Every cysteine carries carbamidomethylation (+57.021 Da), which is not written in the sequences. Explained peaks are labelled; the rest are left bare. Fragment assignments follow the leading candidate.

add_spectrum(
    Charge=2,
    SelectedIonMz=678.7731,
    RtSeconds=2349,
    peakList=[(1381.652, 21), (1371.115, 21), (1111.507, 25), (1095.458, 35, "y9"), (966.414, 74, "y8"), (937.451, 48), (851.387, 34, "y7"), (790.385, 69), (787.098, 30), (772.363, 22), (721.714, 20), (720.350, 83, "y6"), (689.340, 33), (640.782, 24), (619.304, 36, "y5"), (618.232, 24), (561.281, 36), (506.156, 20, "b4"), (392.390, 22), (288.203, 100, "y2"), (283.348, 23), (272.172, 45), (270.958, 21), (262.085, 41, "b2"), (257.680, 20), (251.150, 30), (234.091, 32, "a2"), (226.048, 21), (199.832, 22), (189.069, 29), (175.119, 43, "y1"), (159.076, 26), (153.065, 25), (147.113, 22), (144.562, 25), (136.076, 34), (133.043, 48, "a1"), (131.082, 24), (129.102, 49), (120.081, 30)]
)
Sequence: CTEDMTTDDLR 0.99
Modifications: only the fixed ones; Precursor error: -1.2 ppm; Bonds covered: 7 of 10; Measured neutral mass: 1355.532 Da; Stretches of unproven order: C1-T2, T7-D9

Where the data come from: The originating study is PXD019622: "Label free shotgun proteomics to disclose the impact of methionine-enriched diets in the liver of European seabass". The sample was taken from Dicentrarchus labrax. The digesting enzyme was trypsin. Acquisition instrument: Q Exactive.